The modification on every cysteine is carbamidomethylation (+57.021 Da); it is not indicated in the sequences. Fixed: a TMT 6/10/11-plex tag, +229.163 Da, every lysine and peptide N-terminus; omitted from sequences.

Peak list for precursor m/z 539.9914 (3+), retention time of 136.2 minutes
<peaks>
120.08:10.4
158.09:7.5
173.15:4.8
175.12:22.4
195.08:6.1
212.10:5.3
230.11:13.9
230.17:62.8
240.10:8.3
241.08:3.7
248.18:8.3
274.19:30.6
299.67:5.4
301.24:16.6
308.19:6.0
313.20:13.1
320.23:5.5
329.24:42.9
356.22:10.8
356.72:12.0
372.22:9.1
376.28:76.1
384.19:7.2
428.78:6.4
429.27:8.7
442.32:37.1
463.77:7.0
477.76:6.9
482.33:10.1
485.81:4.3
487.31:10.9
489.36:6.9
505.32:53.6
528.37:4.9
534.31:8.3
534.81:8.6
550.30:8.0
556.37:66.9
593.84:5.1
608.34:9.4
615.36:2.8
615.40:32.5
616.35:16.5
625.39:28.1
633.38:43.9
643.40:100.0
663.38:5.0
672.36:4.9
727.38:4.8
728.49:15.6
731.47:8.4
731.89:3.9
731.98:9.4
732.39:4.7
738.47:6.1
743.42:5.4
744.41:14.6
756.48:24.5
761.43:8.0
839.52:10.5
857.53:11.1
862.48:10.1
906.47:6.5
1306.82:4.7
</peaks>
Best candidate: VLNSLTQQEK
P(correct): 99%
Mods: only the fixed ones; Formula: C65[13C]8H126N16[15N]2O22; Theoretical neutral mass: 1616.9503 Da; Precursor mass error: +1.3 ppm; Share of listed intensity explained: 71%; Cleavages seen: 9 of 9; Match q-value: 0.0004; Organism: Homo sapiens; Neutral mass: 1616.952 Da; Order taken from the database: none
Peak identities: internal TQ-H2O (212.10); internal TQ (230.11); tag ion (230.17); a1 (301.24); y3-H2O²⁺ (308.19); b1 (329.24); y4-H2O²⁺ (372.22); y1 (376.28); b2 (442.32); y2-H2O (487.31); y2 (505.32); a3 (528.37); b3 (556.37); y3-H2O (615.36); a4 (615.40); y3-NH3 (616.35); b4-H2O (625.39); y3 (633.38); b4 (643.40); a5 (728.49); b5-H2O (738.47); y4-H2O (743.42); y4-NH3 (744.41); b5 (756.48); y4 (761.43); b6-H2O (839.52); b6 (857.53); y5 (862.48)

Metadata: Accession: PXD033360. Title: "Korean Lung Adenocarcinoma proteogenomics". The sample is from Homo sapiens. Conditions of this sample: material: lung tissue; clinical group: never-smoker lung adenocarcinoma without EGFR or ALK alteration; extract: tryptic peptides, high-pH reversed-phase fraction, global proteome; fraction: 13. Proteolysis was carried out with trypsin. Data were collected with HCD fragmentation on Q Exactive.